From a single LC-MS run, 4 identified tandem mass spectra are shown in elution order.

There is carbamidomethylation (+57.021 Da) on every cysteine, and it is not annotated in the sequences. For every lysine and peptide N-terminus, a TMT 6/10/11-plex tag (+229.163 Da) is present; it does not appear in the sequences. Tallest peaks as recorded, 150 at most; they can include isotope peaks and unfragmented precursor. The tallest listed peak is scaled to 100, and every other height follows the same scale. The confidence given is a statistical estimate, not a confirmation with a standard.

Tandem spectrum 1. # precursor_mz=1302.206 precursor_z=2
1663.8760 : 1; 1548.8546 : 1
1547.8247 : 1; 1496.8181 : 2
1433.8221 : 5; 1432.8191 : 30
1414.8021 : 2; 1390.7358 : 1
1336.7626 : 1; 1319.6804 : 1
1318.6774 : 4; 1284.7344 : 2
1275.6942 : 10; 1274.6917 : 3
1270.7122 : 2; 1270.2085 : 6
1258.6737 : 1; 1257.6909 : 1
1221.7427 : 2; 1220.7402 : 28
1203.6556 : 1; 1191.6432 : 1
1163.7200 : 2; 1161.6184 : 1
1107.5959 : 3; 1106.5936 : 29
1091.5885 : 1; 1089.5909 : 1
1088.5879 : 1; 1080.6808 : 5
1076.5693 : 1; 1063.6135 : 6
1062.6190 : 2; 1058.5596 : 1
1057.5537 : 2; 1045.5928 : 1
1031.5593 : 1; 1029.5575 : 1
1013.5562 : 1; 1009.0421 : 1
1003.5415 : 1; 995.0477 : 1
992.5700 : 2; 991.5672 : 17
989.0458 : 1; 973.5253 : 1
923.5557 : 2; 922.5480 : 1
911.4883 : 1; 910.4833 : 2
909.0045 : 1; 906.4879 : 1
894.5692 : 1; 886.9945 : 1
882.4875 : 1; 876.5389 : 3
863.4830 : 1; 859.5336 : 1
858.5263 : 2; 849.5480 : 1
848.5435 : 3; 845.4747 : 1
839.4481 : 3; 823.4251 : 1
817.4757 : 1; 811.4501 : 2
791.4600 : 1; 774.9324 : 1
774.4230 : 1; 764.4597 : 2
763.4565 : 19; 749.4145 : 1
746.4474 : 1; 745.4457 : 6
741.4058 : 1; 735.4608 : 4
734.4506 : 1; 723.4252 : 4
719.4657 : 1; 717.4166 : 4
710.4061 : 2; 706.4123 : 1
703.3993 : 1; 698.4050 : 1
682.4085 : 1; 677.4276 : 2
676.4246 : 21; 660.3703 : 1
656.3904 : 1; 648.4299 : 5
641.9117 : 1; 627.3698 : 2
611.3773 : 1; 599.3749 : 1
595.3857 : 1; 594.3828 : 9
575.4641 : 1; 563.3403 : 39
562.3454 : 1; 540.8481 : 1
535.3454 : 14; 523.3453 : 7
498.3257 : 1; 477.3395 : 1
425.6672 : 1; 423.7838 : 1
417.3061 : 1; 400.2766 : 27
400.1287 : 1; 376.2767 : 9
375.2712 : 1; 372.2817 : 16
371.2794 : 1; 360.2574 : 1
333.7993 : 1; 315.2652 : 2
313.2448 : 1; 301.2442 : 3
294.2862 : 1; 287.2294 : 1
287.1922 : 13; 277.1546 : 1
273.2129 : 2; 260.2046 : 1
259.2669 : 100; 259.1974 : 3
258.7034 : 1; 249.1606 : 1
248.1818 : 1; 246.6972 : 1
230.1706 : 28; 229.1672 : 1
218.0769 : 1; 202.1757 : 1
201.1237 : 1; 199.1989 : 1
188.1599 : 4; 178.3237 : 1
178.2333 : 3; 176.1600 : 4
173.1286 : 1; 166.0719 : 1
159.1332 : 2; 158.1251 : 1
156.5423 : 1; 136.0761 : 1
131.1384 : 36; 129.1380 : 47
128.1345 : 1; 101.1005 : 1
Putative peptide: GLYLSIDDPDGM[Oxidation]KEAFK picked at isotope +1, almost certain
PTMs: oxidation on M12 | Bonds covered: 15 of 16
Peak identities:
  128.1345 reporter ion
  129.1380 reporter ion
  131.1384 reporter ion
  136.0761 imm. Y
  173.1286 internal-LS-28
  201.1237 internal-LS
  230.1706 whole tag
  249.1606 internal-LY-28
  259.1974 a1
  277.1546 internal-LY
  287.1922 b1
  372.2817 a2
  376.2767 y1
  400.2766 b2
  523.3453 y2
  535.3454 a3
  563.3403 b3
  594.3828 y3
  595.3857 y3 13C
  648.4299 a4
  676.4246 b4
  677.4276 b4 13C
  723.4252 y4
  735.4608 a5
  745.4457 b5-18
  746.4474 b5-18 13C
  763.4565 b5
  764.4597 b5 13C
  848.5435 a6
  849.5480 a6 13C
  858.5263 b6-18
  859.5336 b6-18 13C
  876.5389 b6
  991.5672 b7
  992.5700 b7 13C
  1080.6808 y5
  1088.5879 b8-18
  1089.5909 b8-18 13C
  1106.5936 b8
  1107.5959 b8 13C
  1163.7200 y6-64
  1203.6556 b9
  1220.7402 y7-64
  1221.7427 y7-64 13C
  1284.7344 y7
  1318.6774 b10
  1319.6804 b10 13C
  1432.8191 y9-64
  1433.8221 y9-64 13C
  1496.8181 y9

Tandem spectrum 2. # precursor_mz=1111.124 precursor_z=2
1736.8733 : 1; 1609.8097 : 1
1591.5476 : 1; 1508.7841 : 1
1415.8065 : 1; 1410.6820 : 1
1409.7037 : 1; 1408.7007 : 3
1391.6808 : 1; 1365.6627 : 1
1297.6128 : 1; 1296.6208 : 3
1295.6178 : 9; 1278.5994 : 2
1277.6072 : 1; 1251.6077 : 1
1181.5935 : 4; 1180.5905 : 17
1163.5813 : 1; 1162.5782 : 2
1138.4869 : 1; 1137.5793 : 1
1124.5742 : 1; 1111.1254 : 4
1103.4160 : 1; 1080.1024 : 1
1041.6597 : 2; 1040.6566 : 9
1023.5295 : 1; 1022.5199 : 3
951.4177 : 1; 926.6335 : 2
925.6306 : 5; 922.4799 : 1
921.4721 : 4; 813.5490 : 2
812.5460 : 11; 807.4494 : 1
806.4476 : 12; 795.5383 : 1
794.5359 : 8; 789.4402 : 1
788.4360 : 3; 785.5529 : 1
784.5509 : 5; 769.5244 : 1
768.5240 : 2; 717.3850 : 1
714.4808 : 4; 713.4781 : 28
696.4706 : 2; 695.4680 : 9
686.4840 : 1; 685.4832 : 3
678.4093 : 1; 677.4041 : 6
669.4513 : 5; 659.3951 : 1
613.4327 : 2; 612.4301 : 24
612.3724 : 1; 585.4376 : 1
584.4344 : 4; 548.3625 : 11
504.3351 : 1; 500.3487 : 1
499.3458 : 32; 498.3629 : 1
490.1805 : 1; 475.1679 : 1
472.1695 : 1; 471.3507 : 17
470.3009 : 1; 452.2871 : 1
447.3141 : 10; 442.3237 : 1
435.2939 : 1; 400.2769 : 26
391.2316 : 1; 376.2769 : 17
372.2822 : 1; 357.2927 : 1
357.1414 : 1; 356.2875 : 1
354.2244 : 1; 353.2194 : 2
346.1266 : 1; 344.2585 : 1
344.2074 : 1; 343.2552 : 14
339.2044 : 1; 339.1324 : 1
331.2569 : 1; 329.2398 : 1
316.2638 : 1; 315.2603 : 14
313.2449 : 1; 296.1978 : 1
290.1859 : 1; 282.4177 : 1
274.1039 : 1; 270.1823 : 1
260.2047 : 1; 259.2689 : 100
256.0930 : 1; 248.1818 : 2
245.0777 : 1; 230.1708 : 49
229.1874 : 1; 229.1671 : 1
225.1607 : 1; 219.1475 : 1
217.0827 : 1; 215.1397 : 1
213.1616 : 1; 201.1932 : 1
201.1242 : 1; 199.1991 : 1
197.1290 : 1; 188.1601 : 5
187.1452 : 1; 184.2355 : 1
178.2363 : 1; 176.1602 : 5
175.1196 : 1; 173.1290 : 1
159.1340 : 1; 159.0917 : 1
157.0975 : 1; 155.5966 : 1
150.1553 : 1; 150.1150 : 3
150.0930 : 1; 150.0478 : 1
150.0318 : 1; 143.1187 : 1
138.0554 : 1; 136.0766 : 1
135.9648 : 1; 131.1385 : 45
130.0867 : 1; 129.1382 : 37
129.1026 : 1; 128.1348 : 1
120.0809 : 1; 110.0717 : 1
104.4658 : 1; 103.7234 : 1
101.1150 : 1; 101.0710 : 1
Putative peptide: IGVLTVLN[Deamidated]GTTDEETAK picked at isotope +1, highly likely
PTMs: deamidation on N8 | Bonds covered: 15 of 16
Peak identities:
  128.1348 reporter ion
  129.1026 internal-GV-28
  129.1382 reporter ion
  131.1385 reporter ion
  157.0975 internal-GV
  173.1290 internal-TV-28
  187.1452 internal-LT-28
  197.1290 internal-LT-18
  201.1242 internal-TV
  213.1616 internal-VL
  215.1397 internal-LT
  217.0827 internal-TD
  230.1708 whole tag
  245.0777 internal-DE
  256.0930 internal-N[Deamidated]GT-18
  270.1823 internal-GVL
  274.1039 internal-N[Deamidated]GT
  315.2603 a1
  316.2638 a1 13C
  343.2552 b1
  344.2585 b1 13C
  346.1266 internal-TDE
  372.2822 a2
  376.2769 y1
  400.2769 b2
  447.3141 y2
  471.3507 a3
  475.1679 internal-TDEE
  499.3458 b3
  500.3487 b3 13C
  548.3625 y3
  584.4344 a4
  585.4376 a4 13C
  612.4301 b4
  613.4327 b4 13C
  659.3951 y4-18
  677.4041 y4
  678.4093 y4 13C
  685.4832 a5
  686.4840 a5 13C
  695.4680 b5-18
  696.4706 b5-18 13C
  713.4781 b5
  714.4808 b5 13C
  784.5509 a6
  785.5529 a6 13C
  788.4360 y5-18
  789.4402 y5-18 13C
  794.5359 b6-18
  795.5383 b6-18 13C
  806.4476 y5
  807.4494 y5 13C
  812.5460 b6
  813.5490 b6 13C
  921.4721 y6
  922.4799 y6 13C
  925.6306 b7
  926.6335 b7 13C
  1022.5199 y7
  1023.5295 y7 13C
  1040.6566 b8
  1041.6597 b8 13C
  1162.5782 y9-18
  1163.5813 y9-18 13C
  1180.5905 y9
  1181.5935 y9 13C
  1277.6072 y10-18
  1278.5994 y10-17
  1295.6178 y10
  1296.6208 y10 13C
  1391.6808 y11-17
  1408.7007 y11
  1409.7037 y11 13C

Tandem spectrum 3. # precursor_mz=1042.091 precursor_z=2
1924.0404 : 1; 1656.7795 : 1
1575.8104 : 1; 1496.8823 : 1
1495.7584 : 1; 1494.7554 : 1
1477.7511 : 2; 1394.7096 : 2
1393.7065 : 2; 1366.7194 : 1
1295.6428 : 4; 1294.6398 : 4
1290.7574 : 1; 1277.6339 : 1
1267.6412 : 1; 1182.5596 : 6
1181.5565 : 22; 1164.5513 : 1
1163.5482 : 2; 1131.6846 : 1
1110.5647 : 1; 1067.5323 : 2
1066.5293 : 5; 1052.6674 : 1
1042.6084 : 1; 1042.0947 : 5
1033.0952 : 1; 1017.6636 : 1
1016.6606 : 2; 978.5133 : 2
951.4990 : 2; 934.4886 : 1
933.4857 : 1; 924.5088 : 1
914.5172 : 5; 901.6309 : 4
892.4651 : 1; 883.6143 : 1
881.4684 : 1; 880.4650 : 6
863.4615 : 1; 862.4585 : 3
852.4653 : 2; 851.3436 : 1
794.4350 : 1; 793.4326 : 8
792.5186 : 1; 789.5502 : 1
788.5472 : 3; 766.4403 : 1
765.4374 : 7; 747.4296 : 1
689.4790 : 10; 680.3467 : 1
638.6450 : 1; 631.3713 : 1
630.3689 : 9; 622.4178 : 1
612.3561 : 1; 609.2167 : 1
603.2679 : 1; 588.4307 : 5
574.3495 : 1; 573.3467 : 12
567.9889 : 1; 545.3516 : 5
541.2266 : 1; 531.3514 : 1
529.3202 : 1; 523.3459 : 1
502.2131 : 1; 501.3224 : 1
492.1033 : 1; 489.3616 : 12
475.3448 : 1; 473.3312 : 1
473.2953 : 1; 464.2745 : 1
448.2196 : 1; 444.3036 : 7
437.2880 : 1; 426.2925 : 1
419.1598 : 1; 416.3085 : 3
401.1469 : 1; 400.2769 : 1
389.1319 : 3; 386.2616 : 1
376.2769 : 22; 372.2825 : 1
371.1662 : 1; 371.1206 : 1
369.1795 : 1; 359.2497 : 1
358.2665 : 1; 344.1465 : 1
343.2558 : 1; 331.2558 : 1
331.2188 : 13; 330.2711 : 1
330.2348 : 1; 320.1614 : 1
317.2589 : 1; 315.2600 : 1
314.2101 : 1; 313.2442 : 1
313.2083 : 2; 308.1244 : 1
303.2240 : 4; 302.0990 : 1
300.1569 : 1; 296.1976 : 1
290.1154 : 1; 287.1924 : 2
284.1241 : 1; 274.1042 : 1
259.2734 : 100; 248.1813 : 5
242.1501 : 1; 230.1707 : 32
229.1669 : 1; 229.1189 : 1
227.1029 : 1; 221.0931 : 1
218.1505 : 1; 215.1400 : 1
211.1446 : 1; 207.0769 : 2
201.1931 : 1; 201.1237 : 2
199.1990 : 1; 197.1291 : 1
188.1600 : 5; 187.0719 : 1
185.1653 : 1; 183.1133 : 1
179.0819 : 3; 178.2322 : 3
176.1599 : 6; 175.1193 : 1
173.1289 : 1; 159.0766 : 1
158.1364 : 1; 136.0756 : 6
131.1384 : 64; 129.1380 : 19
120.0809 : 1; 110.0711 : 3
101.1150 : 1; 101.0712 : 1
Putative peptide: TLEGYSADDLVTVLK picked at isotope +1, almost certain
PTMs: only the fixed ones | Bonds covered: 14 of 14
Peak identities:
  129.1380 reporter ion
  131.1384 reporter ion
  136.0756 imm. Y
  159.0766 internal-SA
  173.1289 internal-VT-28
  183.1133 internal-VT-18
  187.0719 internal-EG
  201.1237 internal-VT
  221.0931 internal-GY
  229.1189 internal-DL
  230.1707 whole tag
  274.1042 internal-SAD
  290.1154 internal-GYS-18
  296.1976 internal-LVT-18
  300.1569 internal-LEG
  302.0990 internal-ADD
  303.2240 a1
  308.1244 internal-GYS
  314.2101 internal-LVT
  331.2188 b1
  344.1465 internal-DDL
  358.2665 y1-18
  359.2497 y1-17
  376.2769 y1
  389.1319 internal-SADD
  416.3085 a2
  426.2925 b2-18
  444.3036 b2
  489.3616 y2
  545.3516 a3
  573.3467 b3
  574.3495 b3 13C
  588.4307 y3
  612.3561 b4-18
  630.3689 b4
  631.3713 b4 13C
  689.4790 y4
  765.4374 a5
  766.4403 a5 13C
  788.5472 y5
  789.5502 y5 13C
  793.4326 b5
  794.4350 b5 13C
  852.4653 a6
  862.4585 b6-18
  863.4615 b6-18 13C
  880.4650 b6
  881.4684 b6 13C
  883.6143 y6-18
  901.6309 y6
  933.4857 b7-18
  934.4886 b7-18 13C
  951.4990 b7
  1016.6606 y7
  1017.6636 y7 13C
  1066.5293 b8
  1067.5323 b8 13C
  1131.6846 y8
  1163.5482 b9-18
  1164.5513 b9-18 13C
  1181.5565 b9
  1182.5596 b9 13C
  1294.6398 b10
  1295.6428 b10 13C
  1393.7065 b11
  1394.7096 b11 13C
  1494.7554 b12
  1495.7584 b12 13C
  1575.8104 b13-18

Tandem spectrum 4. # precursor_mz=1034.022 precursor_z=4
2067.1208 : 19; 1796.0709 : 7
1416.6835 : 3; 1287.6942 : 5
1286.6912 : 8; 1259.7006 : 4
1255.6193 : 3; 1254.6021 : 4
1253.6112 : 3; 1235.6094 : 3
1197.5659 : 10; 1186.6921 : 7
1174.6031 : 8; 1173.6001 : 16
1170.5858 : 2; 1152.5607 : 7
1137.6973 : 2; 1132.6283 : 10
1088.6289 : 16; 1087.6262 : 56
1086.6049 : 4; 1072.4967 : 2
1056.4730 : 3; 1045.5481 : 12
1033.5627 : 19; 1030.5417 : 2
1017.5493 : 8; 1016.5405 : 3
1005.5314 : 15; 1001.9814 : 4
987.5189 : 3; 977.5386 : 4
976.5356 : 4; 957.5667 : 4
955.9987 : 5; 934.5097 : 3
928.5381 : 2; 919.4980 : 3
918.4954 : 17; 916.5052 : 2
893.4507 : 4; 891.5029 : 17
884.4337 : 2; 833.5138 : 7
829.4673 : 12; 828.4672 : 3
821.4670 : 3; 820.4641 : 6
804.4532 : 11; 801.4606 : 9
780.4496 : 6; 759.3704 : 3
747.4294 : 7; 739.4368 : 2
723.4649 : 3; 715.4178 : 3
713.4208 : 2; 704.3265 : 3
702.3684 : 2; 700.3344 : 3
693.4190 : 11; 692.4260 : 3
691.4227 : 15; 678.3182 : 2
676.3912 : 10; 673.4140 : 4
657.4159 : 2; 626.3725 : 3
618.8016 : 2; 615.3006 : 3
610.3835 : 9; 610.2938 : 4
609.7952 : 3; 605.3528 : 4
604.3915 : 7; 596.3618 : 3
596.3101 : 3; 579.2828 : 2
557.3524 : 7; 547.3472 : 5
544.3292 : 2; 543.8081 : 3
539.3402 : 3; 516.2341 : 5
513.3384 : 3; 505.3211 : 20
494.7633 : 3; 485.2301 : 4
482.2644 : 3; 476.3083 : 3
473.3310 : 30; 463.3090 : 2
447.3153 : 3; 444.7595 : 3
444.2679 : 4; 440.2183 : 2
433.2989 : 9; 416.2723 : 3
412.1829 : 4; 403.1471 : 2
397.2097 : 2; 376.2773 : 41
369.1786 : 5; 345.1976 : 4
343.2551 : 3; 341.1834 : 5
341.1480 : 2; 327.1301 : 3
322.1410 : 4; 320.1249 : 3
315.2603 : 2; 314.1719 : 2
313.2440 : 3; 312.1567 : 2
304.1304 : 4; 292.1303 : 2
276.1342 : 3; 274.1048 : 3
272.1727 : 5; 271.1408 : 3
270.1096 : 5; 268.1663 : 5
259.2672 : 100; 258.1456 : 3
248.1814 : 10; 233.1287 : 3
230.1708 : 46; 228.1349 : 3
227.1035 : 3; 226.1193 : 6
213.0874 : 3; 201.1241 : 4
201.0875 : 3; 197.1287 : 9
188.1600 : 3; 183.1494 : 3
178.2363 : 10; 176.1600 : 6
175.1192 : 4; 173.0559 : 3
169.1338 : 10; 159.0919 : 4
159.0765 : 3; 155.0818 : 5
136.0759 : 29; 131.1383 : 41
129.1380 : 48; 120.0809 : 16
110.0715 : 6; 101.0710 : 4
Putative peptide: LGFEQNSM[Oxidation]TYGTYASYSAVISDAELVPVAESVEK picked at isotope +3, highly likely
PTMs: oxidation on M8 | Bonds covered: 17 of 33
Peak identities:
  101.0710 imm. Q
  120.0809 imm. F
  129.1380 reporter ion
  131.1383 reporter ion
  136.0759 imm. Y
  230.1708 whole tag
  258.1456 internal-SAV
  268.1663 internal-PVA
  274.1048 internal-SDA
  304.1304 internal-TYG-18
  314.1719 internal-AEL
  315.2603 a1
  322.1410 internal-TYG
  343.2551 b1
  376.2773 y1
  397.2097 internal-PVAE
  403.1471 internal-SDAE
  505.3211 y2
  547.3472 b3
  604.3915 y3
  673.4140 y4-18
  676.3912 b4
  691.4227 y4
  692.4260 y4 13C
  804.4532 b5
  820.4641 y5
  821.4670 y5 13C
  891.5029 y6
  918.4954 b6
  919.4980 b6 13C
  987.5189 b7-18
  1005.5314 b7
  1087.6262 y8
  1088.6289 y8 13C
  1152.5607 b8
  1186.6921 y9
  1235.6094 b9-18
  1253.6112 b9
  1416.6835 b10

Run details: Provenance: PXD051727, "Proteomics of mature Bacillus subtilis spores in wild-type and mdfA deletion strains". Sample origin: Bacillus subtilis PY79. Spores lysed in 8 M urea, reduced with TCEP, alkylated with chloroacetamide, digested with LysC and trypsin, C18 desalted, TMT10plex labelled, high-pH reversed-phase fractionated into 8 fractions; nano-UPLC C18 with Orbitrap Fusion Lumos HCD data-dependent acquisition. Sample details: strain: PY79; material: mature spores; extract: high pH reversed-phase peptide fraction; fraction: 4. Protease: trypsin.